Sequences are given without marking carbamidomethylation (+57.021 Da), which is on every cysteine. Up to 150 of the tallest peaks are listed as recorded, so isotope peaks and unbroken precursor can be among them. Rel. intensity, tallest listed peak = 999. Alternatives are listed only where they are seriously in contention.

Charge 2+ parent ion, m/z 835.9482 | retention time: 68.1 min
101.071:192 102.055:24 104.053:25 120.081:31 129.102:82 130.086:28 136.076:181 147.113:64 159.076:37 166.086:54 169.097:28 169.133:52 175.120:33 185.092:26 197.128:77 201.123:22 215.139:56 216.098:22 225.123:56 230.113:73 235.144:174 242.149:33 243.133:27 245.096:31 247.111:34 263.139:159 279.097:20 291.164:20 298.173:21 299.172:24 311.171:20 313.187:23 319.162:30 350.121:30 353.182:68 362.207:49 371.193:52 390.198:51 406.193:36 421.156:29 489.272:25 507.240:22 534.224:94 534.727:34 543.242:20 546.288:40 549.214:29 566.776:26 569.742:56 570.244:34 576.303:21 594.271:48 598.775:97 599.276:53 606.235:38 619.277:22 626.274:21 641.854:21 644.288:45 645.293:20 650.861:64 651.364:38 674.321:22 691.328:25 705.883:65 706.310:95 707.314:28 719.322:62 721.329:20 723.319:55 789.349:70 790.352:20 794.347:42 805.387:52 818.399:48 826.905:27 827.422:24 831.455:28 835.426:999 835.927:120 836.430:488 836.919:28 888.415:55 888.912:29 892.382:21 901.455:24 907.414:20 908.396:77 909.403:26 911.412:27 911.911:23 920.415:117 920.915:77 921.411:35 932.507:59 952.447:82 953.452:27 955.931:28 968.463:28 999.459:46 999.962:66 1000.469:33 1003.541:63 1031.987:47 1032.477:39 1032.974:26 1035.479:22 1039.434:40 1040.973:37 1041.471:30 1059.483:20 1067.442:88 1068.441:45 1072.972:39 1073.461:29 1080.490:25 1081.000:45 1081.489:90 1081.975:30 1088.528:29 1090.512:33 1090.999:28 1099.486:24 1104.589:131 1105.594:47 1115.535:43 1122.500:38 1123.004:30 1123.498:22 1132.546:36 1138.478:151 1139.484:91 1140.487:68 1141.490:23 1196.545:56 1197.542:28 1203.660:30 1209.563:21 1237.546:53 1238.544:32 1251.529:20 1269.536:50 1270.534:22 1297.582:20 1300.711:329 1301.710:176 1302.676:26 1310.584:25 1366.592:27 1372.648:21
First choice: ELQPVTATTQLAVGDK (0.98)
PTMs: none; Chemical formula: C72H123N19O26; Calculated mass: 1669.8887 Da; Cleavages seen: 10 of 15; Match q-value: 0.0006
Identified fragments:
101.071 → imm Q
102.055 → a1
129.102 → y1-H2O
130.086 → y1-NH3
147.113 → y1
215.139 → a2
225.123 → b2-H2O
243.133 → b2
313.187 → QLA internal
319.162 → y3
353.182 → b3-H2O
371.193 → b3
489.272 → y5
641.854 → y13-H2O(2+)
650.861 → y13(2+)
651.364 → y13(2+) isotope
705.883 → y14-H2O(2+)
831.455 → y8
932.507 → y9
1003.541 → y10
1104.589 → y11
1105.594 → y11 isotope
1203.660 → y12
1300.711 → y13
1301.710 → y13 isotope
Probable second peptide in the scan: YVVM[+15.9949]SAPSKDDTPM[+15.9949]FVCGVNEK (3+), giving b2 263.139, b3 362.207, y3 390.198, y5 546.288, y7 805.387, y9 1099.486, y10 1196.545

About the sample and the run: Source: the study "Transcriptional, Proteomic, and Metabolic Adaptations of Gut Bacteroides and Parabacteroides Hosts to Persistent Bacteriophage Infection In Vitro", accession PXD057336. For digestion, trypsin was used. Instrument used: Orbitrap Exploris 480. Fragmentation used: HCD.